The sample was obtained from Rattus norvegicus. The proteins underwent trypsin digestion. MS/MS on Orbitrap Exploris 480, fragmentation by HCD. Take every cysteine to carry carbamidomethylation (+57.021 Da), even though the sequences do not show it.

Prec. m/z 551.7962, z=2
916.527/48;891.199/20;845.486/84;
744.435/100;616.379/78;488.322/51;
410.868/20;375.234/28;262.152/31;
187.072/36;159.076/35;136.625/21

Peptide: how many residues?
Its length is 10 residues.

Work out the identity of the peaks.
159.08 -> a2, 187.07 -> b2, 262.15 -> y2, 375.23 -> y3, 488.32 -> y4, 616.38 -> y5, 744.44 -> y6, 845.49 -> y7, 916.53 -> y8

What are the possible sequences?
DAATQQLLSR, 0.99

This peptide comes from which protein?
ATP synthase F(1) complex subunit alpha, mitochondrial (Atp5f1a, P15999), residues 454 to 463; it is shared, with other genes numbering 1.

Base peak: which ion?
Ion y6 is the peak at m/z 744.435: the last 6 residues (QQLLSR), charge 1+.

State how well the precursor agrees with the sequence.
The theoretical value, m/z 551.7962, yields a relative error of 0.0 ppm.

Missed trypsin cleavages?
None.